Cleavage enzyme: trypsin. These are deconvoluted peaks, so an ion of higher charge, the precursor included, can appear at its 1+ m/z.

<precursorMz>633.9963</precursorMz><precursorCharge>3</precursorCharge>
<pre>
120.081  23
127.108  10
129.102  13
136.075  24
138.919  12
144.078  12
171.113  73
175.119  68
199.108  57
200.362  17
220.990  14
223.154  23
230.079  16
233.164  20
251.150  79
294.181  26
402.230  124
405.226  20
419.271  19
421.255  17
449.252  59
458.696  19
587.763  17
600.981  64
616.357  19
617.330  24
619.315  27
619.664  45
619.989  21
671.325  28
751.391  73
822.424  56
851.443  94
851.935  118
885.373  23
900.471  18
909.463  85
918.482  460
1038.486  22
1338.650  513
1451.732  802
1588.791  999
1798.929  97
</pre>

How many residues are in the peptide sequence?
Peptide length = 16 residues.

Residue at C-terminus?
Arginine [R].

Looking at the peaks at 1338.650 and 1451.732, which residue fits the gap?
Difference 113.082, in line with leucine or isoleucine (L/I) (residue mass 113.084).

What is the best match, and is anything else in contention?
{"TPLHLAAYDDRLEVMR": "99%"}

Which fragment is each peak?
175.12  y1
405.23  y3
402.23  y6++
918.48  y7
1338.65  y11
1451.73  y12
1588.79  y13
851.44  y14++
1798.93  y15
199.11  b2
449.25  b4
900.47  y7-H2O
294.18  b3-H2O
171.11  a2
421.26  a4
223.15  int(LH-CO)
251.15  int(LH)
136.08  immonium Y

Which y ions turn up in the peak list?
y1, y3, y6, y7, y11, y12, y13, y14 and y15.

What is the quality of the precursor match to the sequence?
The theoretical m/z is 633.9964, which gives an error of -0.1 ppm.